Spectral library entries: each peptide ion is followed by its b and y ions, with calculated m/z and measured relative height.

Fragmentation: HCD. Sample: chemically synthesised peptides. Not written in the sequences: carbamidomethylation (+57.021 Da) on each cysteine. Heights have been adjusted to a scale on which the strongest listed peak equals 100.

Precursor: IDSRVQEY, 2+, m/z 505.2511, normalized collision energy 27
182.081,100.00 <y1>
229.118,38.99 <b2>
311.124,9.00 <y2>
316.150,1.00 <b3>
350.193,4.00 <b6 2+>
414.714,5.00 <b7 2+>
439.182,2.00 <y3>
571.320,10.00 <b5>
694.352,2.00 <y5>
699.378,31.01 <b6>
781.384,27.00 <y6>
828.421,20.00 <b7>
896.411,21.00 <y7>

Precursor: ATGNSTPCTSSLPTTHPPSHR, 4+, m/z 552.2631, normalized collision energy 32
173.092,18.01 <b2>
175.119,10.00 <y1>
297.161,15.00 <y5 2+>
343.846,8.00 <y9 3+>
365.691,9.00 <y6 2+>
416.215,5.00 <y7 2+>
466.738,4.00 <y8 2+>
496.263,7.00 <y4>
515.265,100.00 <y9 2+>
532.236,10.00 <b6>
558.939,10.00 <y15 3+>
571.807,9.00 <y10 2+>
593.315,91.02 <y5>
615.323,18.99 <y11 2+>
658.839,22.00 <y12 2+>
709.363,21.00 <y13 2+>
730.374,10.00 <y6>
831.422,7.00 <y7>
837.904,9.00 <y15 2+>
932.470,5.00 <y8>
1029.522,18.01 <y9>
1064.431,2.00 <b11>

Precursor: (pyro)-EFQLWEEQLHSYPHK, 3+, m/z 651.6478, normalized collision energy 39
147.113,12.00 <y1>
259.108,34.01 <b2>
284.172,18.01 <y2>
381.224,40.99 <y3>
384.693,3.00 <y6 2+>
387.166,100.00 <b3>
441.235,2.00 <y7 2+>
500.250,5.00 <b4>
544.288,6.00 <y4>
569.786,2.00 <y9 2+>
631.320,14.00 <y5>
634.307,5.00 <y10 2+>
686.330,5.00 <b5>
727.347,3.00 <y11 2+>
768.379,15.00 <y6>
881.463,6.00 <y7>
1009.521,2.00 <y8>
1138.564,5.00 <y9>
1267.607,3.00 <y10>

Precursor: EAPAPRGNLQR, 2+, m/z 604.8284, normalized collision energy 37
175.119,52.98 <y1>
201.087,12.00 <b2>
298.140,8.00 <b3>
303.178,4.00 <y2>
369.177,2.00 <b4>
416.262,2.00 <y3>
420.744,12.00 <y7 2+>
456.262,3.00 <y8 2+>
504.789,32.01 <y9 2+>
530.305,2.00 <y4>
540.307,100.00 <y10 2+>
587.326,20.00 <y5>
622.331,2.00 <b6>
793.395,3.00 <b8>
840.480,2.00 <y7>
906.479,6.00 <b9>
1008.570,1.00 <y9>
1034.538,14.00 <b10>

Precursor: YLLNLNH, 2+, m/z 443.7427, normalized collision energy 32
156.077,79.98 <y1>
270.120,83.01 <y2>
277.155,48.00 <b2>
305.669,2.00 <y5 2+>
383.204,34.01 <y3>
390.239,3.00 <b3>
497.247,52.98 <y4>
610.331,100.00 <y5>
723.415,25.00 <y6>

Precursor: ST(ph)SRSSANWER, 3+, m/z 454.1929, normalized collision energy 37
175.119,100.00 <y1>
304.162,33.01 <y2>
490.241,46.00 <y3>
503.247,4.00 <y8 2+>
546.763,37.99 <y9 2+>
604.284,37.99 <y4>
675.321,13.00 <y5>
762.353,10.00 <y6>
849.385,23.00 <y7>

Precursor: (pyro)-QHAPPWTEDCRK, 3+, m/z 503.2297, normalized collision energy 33
147.113,1.00 <y1>
232.126,9.00 <y3 2+>
249.098,98.00 <b2>
289.639,6.00 <y4 2+>
303.214,2.00 <y2>
320.135,62.01 <b3>
350.664,9.00 <b6 2+>
354.161,5.00 <y5 2+>
401.188,1.00 <b7 2+>
404.685,16.00 <y6 2+>
417.188,48.00 <b4>
463.245,38.99 <y3>
497.724,4.00 <y7 2+>
514.241,3.00 <b5>
546.251,32.01 <y8 2+>
578.271,25.00 <y4>
594.777,100.00 <y9 2+>
630.296,14.00 <y10 2+>
681.288,4.00 <b11 2+>
700.320,6.00 <b6>
707.314,37.99 <y5>
808.362,54.98 <y6>
994.441,10.00 <y7>
1091.494,13.00 <y8>

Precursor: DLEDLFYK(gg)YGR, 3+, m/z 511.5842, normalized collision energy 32
175.119,7.00 <y1>
229.118,37.99 <b2>
232.140,28.00 <y2>
319.174,9.00 <y4 2+>
358.161,31.01 <b3>
395.204,91.02 <y3>
400.706,24.00 <y5 2+>
473.188,14.00 <b4>
474.240,20.00 <y6 2+>
530.782,5.00 <y7 2+>
586.272,7.00 <b5>
588.296,1.00 <y8 2+>
637.342,77.98 <y4>
652.817,3.00 <y9 2+>
733.340,2.00 <b6>
800.405,100.00 <y5>
947.473,49.00 <y6>
1060.557,7.00 <y7>
1175.584,2.00 <y8>

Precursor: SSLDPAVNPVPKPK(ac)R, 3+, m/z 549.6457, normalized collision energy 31
175.071,13.00 <b2>
175.119,2.00 <y1>
288.155,2.00 <b3>
334.216,3.00 <y5 2+>
403.182,10.00 <b4>
432.277,5.00 <y7 2+>
442.277,5.00 <y3>
489.298,10.00 <y8 2+>
538.832,12.00 <y9 2+>
574.351,9.00 <y10 2+>
622.877,100.00 <y11 2+>
667.425,35.01 <y5>
680.391,22.00 <y12 2+>
736.933,7.00 <y13 2+>
766.493,2.00 <y6>
784.384,2.00 <b8>
863.546,31.01 <y7>
977.589,16.00 <y8>
1076.657,3.00 <y9>

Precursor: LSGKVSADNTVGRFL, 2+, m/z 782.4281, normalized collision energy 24
201.123,5.00 <b2>
386.240,32.01 <b4>
435.271,4.00 <y3>
485.308,58.01 <b5>
492.293,25.00 <y4>
572.340,11.00 <b6>
591.361,7.00 <y5>
643.377,26.00 <b7>
653.859,11.00 <y12 2+>
682.370,42.99 <y13 2+>
692.409,8.00 <y6>
725.886,41.99 <y14 2+>
758.404,24.00 <b8>
806.452,30.00 <y7>
872.447,3.00 <b9>
921.479,23.00 <y8>
973.495,3.00 <b10>
992.516,20.00 <y9>
1072.563,9.00 <b11>
1079.548,100.00 <y10>
1129.585,3.00 <b12>
1178.616,54.00 <y11>
1363.733,4.00 <y13>

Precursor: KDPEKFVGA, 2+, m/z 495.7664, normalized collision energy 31
147.076,19.33 <y2>
244.129,56.83 <b2>
246.145,7.96 <y3>
373.198,5.68 <b6 2+>
374.205,37.51 <y7 2+>
393.213,3.41 <y4>
422.732,20.46 <b7 2+>
431.719,1.14 <y8 2+>
470.225,14.78 <b4>
521.308,13.64 <y5>
598.320,10.23 <b5>
650.351,5.68 <y6>
745.388,10.23 <b6>
747.404,100.00 <y7>
844.456,5.68 <b7>
862.430,21.59 <y8>